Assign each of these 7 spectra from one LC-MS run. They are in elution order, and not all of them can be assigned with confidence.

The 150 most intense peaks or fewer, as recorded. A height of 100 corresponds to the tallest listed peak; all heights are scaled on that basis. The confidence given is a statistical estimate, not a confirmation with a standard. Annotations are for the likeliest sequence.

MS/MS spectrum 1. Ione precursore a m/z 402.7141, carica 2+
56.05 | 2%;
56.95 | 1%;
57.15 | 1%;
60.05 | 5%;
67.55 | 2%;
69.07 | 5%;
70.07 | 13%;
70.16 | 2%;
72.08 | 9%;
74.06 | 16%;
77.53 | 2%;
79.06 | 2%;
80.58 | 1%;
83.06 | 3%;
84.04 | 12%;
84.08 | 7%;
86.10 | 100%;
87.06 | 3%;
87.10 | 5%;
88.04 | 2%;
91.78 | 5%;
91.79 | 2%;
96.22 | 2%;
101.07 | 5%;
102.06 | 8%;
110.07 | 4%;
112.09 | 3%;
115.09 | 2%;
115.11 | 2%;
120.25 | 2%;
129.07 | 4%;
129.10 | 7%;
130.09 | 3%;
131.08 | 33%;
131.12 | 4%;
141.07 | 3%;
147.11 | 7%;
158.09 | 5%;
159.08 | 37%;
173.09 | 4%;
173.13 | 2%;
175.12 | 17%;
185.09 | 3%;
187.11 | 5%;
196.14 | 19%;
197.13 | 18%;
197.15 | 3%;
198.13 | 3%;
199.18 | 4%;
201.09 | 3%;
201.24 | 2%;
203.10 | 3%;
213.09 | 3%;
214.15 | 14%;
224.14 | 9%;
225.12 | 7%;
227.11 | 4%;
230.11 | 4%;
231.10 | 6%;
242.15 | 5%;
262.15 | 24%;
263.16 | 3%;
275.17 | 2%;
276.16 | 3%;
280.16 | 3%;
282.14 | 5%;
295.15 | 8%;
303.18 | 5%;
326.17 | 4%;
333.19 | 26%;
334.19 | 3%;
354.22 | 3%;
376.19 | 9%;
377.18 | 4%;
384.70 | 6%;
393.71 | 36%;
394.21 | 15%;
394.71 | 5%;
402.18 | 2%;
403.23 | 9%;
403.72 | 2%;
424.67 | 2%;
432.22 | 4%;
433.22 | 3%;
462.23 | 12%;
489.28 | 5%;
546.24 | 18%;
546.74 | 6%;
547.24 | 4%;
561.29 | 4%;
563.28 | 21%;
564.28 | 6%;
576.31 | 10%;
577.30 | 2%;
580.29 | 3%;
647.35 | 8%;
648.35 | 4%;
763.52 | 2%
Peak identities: 74.06 -> immonium T | 84.04 -> immonium E-H2O | 86.10 -> immonium L/I | 87.10 -> immonium L/I iso1 | 101.07 -> a1 | 102.06 -> immonium E | 112.09 -> immonium R-NH3 | 158.09 -> y1-NH3 | 175.12 -> y1 | 214.15 -> a2 | 224.14 -> b2-H2O | 225.12 -> b2-NH3 | 242.15 -> b2 | 276.16 -> y2 | 282.14 -> y5^2+ | 326.17 -> b3-NH3 | 333.19 -> y3 | 334.19 -> y3 iso1 | 393.71 -> p-H2O^2+ | 394.21 -> p-H2O^2+ iso1 | 394.71 -> p-H2O^2+ iso2 | 462.23 -> y4 | 563.28 -> y5 | 564.28 -> y5 iso1
Rank 1: QLTEGTR 0.70

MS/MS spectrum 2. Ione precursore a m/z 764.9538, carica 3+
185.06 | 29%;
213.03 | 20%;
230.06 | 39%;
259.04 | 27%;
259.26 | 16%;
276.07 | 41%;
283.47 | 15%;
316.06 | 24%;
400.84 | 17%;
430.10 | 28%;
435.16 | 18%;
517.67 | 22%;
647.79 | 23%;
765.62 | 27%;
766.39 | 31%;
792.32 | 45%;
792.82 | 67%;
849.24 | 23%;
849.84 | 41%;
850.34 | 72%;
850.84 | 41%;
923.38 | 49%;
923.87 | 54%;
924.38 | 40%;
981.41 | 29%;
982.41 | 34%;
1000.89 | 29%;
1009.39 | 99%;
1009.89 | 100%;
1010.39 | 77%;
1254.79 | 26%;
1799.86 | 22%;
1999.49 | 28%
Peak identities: 276.07 -> b2 | 430.10 -> b4-H2O | 647.79 -> y11^2+ | 792.32 -> y13^2+ | 792.82 -> y13^2+ iso1 | 849.84 -> y14^2+ | 850.34 -> y14^2+ iso1 | 850.84 -> y14^2+ iso2 | 923.38 -> y15^2+ | 1000.89 -> y17-NH3^2+ | 1009.39 -> y17^2+ | 1009.89 -> y17^2+ iso1 | 1010.39 -> y17^2+ iso2
Rank 1: C[+57.0215]DGDFDC[+57.0215]EDRTDEANC[+57.0215]SVK 0.90
Intensity explained: 57%
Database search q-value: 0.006
Protein match: Basement membrane-specific heparan sulfate proteoglycan core protein (Hspg2, Q05793)
Species: Mus musculus

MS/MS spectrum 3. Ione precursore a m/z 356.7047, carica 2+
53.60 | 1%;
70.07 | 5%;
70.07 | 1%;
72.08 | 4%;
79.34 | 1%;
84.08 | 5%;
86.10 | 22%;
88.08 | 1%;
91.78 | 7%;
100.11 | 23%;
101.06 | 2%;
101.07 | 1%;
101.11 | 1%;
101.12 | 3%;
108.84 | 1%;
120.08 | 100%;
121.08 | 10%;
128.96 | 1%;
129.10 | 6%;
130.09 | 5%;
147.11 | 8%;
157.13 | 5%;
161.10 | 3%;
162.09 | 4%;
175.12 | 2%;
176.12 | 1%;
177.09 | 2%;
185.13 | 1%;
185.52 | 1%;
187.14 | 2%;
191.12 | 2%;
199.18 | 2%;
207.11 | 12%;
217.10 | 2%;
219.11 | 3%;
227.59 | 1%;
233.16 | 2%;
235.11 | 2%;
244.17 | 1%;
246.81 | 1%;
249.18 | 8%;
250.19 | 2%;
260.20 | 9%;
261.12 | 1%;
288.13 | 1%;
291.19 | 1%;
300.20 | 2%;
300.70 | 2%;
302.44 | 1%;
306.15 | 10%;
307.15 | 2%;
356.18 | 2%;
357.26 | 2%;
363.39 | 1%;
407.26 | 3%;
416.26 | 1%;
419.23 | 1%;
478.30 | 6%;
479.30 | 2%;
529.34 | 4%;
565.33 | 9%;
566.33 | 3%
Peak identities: nothing assigned
Rank 1: none found

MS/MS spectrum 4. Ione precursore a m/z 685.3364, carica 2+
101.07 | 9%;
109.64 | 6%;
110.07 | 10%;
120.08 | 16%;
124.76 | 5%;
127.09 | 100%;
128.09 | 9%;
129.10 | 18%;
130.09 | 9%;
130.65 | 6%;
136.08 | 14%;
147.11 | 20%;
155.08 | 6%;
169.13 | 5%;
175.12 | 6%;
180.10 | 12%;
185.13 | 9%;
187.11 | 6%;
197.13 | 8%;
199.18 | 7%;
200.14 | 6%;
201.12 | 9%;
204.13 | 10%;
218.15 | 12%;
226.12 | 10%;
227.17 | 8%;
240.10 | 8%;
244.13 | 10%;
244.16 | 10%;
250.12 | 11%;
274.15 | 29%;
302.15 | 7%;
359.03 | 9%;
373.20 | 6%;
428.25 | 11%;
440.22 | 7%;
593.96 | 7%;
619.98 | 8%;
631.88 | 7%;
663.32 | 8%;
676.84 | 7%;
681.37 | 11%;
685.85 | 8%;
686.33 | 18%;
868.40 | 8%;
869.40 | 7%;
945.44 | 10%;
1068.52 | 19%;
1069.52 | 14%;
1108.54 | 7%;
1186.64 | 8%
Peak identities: nothing assigned
Rank 1: not identified

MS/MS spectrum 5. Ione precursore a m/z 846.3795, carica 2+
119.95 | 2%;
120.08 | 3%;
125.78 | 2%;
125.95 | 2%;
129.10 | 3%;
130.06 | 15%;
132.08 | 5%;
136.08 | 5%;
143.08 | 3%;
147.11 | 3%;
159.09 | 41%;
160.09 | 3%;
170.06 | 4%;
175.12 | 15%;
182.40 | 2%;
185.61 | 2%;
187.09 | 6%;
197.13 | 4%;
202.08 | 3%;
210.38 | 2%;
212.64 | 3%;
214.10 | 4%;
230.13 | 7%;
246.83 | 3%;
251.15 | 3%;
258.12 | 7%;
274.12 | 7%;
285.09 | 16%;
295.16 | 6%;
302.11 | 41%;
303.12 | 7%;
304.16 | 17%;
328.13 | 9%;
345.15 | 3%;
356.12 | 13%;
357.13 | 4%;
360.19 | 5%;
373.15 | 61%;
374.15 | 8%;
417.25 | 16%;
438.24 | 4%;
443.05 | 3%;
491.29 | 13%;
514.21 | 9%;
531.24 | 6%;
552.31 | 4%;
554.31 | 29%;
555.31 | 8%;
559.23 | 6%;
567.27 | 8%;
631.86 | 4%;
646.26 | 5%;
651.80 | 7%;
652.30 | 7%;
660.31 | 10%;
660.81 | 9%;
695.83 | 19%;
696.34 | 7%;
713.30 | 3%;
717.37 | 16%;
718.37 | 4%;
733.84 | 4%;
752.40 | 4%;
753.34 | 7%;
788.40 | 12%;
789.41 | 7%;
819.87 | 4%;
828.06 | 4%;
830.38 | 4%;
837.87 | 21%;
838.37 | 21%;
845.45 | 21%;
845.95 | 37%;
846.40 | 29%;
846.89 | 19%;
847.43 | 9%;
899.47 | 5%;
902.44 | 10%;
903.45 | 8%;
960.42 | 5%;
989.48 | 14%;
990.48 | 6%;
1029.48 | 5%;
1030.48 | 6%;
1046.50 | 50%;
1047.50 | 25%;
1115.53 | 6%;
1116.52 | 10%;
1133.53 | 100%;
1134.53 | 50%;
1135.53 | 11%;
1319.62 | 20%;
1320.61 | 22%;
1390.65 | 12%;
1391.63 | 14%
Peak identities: 136.08 -> immonium Y | 159.09 -> immonium W | 160.09 -> immonium W iso1 | 175.12 -> y1 | 230.13 -> AW-CO internal | 251.15 -> HI internal | 258.12 -> AW internal | 274.12 -> a2 | 302.11 -> b2 | 303.12 -> b2 iso1 | 304.16 -> y2 | 345.15 -> a3 | 373.15 -> b3 | 374.15 -> b3 iso1 | 417.25 -> y3 | 531.24 -> a4 | 554.31 -> y4 | 555.31 -> y4 iso1 | 559.23 -> b4 | 567.27 -> y10^2+ | 646.26 -> b5 | 651.80 -> y11-NH3^2+ | 652.30 -> y11-NH3^2+ iso1 | 660.31 -> y11^2+ | 660.81 -> y11^2+ iso1 | 695.83 -> y12^2+ | 717.37 -> y5 | 718.37 -> y5 iso1 | 753.34 -> y13^2+ | 788.40 -> y6 | 789.41 -> y6 iso1 | 837.87 -> p-NH3^2+ | 838.37 -> p-NH3^2+ iso1 | 902.44 -> y7 | 903.45 -> y7 iso1 | 989.48 -> y8 | 990.48 -> y8 iso1 | 1046.50 -> y9 | 1047.50 -> y9 iso1 | 1115.53 -> y10-H2O | 1133.53 -> y10 | 1134.53 -> y10 iso1 | 1135.53 -> y10 iso2 | 1319.62 -> y11 | 1390.65 -> y12
Rank 1: WDAWSGSNAYHIER 0.99
Intensity explained: 67%
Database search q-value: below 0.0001
Protein match: Beta-crystallin A1 (Cryba1, P02525)
Species: Mus musculus

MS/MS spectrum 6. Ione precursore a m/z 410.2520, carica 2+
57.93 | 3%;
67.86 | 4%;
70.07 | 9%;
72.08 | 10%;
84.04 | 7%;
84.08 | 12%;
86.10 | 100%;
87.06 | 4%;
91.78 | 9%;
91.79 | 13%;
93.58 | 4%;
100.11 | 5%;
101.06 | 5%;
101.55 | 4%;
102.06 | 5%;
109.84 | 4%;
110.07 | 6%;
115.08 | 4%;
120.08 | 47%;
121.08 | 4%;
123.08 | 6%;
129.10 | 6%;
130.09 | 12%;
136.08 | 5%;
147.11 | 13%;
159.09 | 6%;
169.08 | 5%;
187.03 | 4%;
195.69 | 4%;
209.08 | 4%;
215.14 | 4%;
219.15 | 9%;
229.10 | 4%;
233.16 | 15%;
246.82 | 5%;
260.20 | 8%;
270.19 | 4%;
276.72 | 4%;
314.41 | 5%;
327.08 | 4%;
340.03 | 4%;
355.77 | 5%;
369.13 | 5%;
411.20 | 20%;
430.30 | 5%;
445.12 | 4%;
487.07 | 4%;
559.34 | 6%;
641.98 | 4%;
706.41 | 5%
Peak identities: nothing assigned
Rank 1: unknown

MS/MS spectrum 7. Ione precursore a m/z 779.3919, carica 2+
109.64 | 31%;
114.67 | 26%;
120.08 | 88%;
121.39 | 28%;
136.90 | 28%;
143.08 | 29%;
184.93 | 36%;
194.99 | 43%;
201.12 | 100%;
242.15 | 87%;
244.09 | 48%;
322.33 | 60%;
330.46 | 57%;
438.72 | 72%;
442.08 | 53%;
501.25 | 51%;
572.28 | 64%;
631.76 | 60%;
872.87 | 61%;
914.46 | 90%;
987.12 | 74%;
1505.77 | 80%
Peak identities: nothing assigned
Rank 1: no peptide assigned

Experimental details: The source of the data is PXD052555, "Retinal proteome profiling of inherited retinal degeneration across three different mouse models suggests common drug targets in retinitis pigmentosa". Sample from Mus musculus. Protease used: trypsin. The measurements used Q Exactive as the mass spectrometer and HCD for fragmentation.